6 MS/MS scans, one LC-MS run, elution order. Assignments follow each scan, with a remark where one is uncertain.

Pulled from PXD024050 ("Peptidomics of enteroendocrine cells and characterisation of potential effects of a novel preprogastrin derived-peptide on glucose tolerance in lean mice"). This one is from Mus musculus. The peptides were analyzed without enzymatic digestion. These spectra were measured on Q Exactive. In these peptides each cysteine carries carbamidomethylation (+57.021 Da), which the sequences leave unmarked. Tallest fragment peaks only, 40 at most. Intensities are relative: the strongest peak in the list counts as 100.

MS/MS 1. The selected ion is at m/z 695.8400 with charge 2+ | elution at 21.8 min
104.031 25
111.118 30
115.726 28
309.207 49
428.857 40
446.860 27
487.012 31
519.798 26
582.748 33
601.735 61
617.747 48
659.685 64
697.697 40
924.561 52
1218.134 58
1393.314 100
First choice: unidentified
Observed mass: 1389.665 Da

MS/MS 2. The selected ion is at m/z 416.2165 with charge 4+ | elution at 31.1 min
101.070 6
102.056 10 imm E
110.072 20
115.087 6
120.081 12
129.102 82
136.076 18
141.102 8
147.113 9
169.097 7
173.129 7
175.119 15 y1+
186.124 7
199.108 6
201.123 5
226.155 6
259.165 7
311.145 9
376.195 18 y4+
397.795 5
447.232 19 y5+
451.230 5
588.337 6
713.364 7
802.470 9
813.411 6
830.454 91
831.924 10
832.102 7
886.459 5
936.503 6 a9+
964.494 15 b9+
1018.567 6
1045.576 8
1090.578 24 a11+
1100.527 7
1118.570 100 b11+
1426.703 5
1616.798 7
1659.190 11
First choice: RAEPPGREAPGPAGSGR - 0.90
Species: Mus musculus; Observed mass: 1660.837 Da

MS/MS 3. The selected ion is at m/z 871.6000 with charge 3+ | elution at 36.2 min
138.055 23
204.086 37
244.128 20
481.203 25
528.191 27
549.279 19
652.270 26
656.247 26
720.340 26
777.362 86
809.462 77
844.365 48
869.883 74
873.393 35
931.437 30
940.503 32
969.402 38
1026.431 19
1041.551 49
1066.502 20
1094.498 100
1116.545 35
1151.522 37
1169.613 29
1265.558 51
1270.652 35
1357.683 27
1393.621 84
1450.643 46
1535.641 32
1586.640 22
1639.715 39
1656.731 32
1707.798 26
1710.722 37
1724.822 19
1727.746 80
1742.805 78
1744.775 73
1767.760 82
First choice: no reliable match
Observed mass: 2611.778 Da

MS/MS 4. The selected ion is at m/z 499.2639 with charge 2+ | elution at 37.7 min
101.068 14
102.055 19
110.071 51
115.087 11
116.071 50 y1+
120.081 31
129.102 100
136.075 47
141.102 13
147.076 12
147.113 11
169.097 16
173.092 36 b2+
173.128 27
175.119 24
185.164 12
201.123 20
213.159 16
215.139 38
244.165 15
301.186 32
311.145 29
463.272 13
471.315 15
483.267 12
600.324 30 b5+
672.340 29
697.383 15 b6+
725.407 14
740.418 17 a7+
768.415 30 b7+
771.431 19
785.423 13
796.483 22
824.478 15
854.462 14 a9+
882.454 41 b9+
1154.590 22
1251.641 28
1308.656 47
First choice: ATDRRPAGGP - 0.60 or TVLPTPDTGP - 0.15 or anything else - 0.25
Observed mass: 996.513 Da

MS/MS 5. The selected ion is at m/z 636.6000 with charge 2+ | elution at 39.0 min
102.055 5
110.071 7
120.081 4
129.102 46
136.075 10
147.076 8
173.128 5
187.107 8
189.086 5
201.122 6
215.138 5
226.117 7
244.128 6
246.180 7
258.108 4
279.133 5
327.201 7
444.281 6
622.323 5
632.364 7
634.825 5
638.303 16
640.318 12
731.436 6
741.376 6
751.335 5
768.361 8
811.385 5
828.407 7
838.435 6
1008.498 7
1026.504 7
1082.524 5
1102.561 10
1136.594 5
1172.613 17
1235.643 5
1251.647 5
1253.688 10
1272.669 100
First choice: unknown
Observed mass: 1271.185 Da

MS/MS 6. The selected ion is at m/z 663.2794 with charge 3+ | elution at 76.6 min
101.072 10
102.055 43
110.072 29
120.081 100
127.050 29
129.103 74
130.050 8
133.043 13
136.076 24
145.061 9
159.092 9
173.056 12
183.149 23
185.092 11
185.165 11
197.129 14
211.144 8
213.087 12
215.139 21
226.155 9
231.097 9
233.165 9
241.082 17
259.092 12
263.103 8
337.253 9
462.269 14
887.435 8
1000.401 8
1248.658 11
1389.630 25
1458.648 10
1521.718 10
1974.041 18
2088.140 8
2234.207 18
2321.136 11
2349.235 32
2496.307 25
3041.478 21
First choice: not identified
Observed mass: 1986.816 Da